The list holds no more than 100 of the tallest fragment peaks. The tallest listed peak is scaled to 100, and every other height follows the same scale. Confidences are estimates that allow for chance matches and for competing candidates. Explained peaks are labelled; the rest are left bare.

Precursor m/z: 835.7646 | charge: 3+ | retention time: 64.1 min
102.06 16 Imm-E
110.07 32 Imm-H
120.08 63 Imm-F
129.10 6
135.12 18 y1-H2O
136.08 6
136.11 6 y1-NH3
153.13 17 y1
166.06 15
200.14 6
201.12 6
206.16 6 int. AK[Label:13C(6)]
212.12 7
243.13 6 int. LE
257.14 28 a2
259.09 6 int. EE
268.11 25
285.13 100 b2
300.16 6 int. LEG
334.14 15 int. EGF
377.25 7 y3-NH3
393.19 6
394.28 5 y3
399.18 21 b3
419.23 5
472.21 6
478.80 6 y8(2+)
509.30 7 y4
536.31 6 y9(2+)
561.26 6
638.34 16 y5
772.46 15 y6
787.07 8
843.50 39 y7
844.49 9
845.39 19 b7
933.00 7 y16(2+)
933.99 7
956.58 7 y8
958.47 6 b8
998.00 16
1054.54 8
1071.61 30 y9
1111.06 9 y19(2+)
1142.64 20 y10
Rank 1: FHNLEGFLEEFADIAK[Label:13C(6)]EDQIK[Label:13C(6)]
Confidence in the match: 99%
Elemental formula: C102[13C]12H169N27O36
Calculated monoisotopic mass: 2504.2626 Da
Precursor mass error: +3.7 ppm
Share of listed intensity explained: 79%
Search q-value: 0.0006
Source protein: Chromodomain-helicase-DNA-binding protein 4 (Chd4, Q6PDQ2)
Location: 917-937
Organism: Mus musculus
Precursor neutral mass: 2504.272 Da

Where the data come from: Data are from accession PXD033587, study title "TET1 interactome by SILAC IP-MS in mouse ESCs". Organism(s): Mus musculus. The study asks whether TET1 has catalytic activity-independent functions at bivalent genes in mouse embryonic stem cells by mapping its protein interactome. FLAG-tagged TET1 immunoprecipitates were compared with empty-vector immunoprecipitates by SILAC, in two label-swapped biological replicates. FLAG immunoprecipitation, SDS elution, SDS-PAGE with 5-7 gel slices per lane, trypsin digestion; nano reverse-phase C18 LC, LTQ-Orbitrap Velos with CID; SILAC light versus heavy (Lys6 or Lys8/Arg10) label swap. Conditions of this sample: material: embryonic stem cells; silac mix: Tet1 FLAG IP (light) vs empty vector IP (heavy). Peptides were generated by digestion with trypsin. The measurements used LTQ Orbitrap Velos as the mass spectrometer and HCD for fragmentation.